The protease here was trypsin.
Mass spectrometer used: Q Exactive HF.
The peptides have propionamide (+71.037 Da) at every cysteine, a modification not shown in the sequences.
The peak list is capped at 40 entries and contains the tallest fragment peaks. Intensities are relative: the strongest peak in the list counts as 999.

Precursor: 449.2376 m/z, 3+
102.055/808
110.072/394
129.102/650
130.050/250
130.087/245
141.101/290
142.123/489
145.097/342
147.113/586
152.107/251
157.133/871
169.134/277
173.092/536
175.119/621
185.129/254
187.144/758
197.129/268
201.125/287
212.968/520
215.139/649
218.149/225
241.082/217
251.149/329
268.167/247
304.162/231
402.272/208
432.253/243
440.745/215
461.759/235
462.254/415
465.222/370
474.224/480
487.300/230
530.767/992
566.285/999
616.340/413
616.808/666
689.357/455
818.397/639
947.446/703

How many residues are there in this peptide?
11 residues.

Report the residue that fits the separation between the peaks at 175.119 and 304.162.
Here the gap is 129.043, a match for glutamate (E) with its residue mass of 129.043.

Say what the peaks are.
102.055 (E immonium), 145.097 (int TA-CO), 157.133 (int AL-CO), 173.092 (int TA), 175.119 (y1), 185.129 (int AL), 187.144 (a2), 197.129 (b2-H2O), 215.139 (b2), 268.167 (b3-H2O), 304.162 (y2), 432.253 (y3), 465.222 (y7-H2O++), 474.224 (y7++), 530.767 (y8++), 566.285 (y9++), 616.808 (y10++), 689.357 (y5), 818.397 (y6), 947.446 (y7)

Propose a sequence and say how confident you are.
1) LTALEEQEKER (prob. 99%)

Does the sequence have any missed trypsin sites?
Cleavage was missed after K9, for a total of 1.

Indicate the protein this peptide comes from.
Spectrin beta chain (SPTBN2, A0AAA9TLS4), residues 2103 to 2113.

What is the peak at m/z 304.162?
The peak at m/z 304.162 comes from y2, that is, the last 2 residues (ER), charge 1+.